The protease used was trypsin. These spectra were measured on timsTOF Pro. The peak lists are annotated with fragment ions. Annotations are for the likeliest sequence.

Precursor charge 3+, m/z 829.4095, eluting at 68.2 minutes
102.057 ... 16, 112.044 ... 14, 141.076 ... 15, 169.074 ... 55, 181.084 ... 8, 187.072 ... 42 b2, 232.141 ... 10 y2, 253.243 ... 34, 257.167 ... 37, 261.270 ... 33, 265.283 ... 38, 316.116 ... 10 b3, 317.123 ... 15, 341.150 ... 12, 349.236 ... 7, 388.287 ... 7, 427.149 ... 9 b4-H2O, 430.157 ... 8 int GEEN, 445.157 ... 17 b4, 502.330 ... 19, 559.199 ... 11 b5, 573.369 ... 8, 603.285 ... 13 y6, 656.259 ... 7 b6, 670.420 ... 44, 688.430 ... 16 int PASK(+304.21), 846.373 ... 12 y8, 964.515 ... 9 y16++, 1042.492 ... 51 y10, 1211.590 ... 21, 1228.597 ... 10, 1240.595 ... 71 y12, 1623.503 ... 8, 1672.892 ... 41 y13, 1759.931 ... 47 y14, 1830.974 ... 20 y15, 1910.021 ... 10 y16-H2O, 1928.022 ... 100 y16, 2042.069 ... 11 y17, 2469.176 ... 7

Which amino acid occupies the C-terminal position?
It is arginine (R).

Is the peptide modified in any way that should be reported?
Yes, it is modified: acetylation on the N-terminus and a TMTpro tag on K9.

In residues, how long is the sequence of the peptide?
A total of 21 residues.

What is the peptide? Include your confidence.
(+42.01)-SGEENPASK(+304.21)PTPVQDAQGDGR
Certainty: 0.99

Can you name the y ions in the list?
y2, y6, y8, y10, y12, y13, y14, y15, y16 and y17.

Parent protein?
Platelet-activating factor acetylhydrolase IB subunit alpha1 (Pafah1b3, A0A9J7GHW1), residues 47 to 67; it is shared, with other genes numbering 1.

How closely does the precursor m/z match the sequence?
Referenced to the computed m/z of 829.4075, the error is +2.5 ppm.

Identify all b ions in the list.
b2, b3, b4, b5 and b6.